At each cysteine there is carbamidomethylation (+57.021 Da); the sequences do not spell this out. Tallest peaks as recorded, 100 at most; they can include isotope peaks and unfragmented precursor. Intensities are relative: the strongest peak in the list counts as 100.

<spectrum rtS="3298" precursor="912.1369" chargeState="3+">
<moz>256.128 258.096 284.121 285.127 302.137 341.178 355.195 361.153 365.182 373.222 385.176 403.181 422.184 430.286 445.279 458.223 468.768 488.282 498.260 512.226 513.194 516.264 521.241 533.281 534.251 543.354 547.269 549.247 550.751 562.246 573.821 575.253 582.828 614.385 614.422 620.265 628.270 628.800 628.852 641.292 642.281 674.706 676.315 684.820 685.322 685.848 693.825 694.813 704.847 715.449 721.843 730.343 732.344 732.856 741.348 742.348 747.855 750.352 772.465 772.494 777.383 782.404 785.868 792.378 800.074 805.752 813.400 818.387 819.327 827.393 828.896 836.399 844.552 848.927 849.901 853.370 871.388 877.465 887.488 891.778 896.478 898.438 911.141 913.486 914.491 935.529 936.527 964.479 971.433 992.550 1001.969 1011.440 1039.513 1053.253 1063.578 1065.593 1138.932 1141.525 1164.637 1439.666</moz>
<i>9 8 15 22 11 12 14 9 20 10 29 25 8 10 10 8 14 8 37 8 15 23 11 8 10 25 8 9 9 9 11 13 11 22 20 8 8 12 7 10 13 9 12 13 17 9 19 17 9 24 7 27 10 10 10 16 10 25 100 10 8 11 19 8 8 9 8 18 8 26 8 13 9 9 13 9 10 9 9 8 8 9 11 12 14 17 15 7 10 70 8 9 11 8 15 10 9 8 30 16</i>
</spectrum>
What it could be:
- DSVTILTHCNTGSLATAGYGTALGVVR - 0.99
Modified residues: only the fixed ones
Elemental formula: C116H192N34O40S
Monoisotopic mass: 2733.3756 Da
Error: +4.9 ppm
Share of listed intensity explained: 47%
Cleavages seen: 15 of 26
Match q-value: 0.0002
Stretches of unproven order: D1-V3, L6-N10, T11-S13, G24-R27
Annotation:
430.286,y4
543.354,y5
614.385,y6
715.449,y7
772.465,y8
935.529,y9
992.550,y10
1063.578,y11
1164.637,y12
582.828,y12(2+)
302.137,b3
403.181,b4
516.264,b5
1141.525,b10
693.825,b13(2+)
750.352,b14(2+)
785.868,b15(2+)
836.399,b16(2+)
573.821,y12-H2O(2+)
284.121,b3-H2O
385.176,b4-H2O
498.260,b5-H2O
641.292,b12-H2O(2+)
684.820,b13-H2O(2+)
741.348,b14-H2O(2+)
827.393,b16-H2O(2+)
1001.969,b20-NH3(2+)
512.226,int LTHC
685.322,b13-H2O(2+) iso1
936.527,y9 iso1

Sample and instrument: The study characterises the host–parasite interface between Ligula intestinalis plerocercoids and their fish host, the common bream. Proteomes of tegumental washes from the parasite surface and of body cavity washes from infected and uninfected bream were compared, with each sample run in duplicate. Conditions of this sample: extract: PBS wash with protease inhibitors. Protease used: trypsin. The peptides were measured on timsTOF Pro.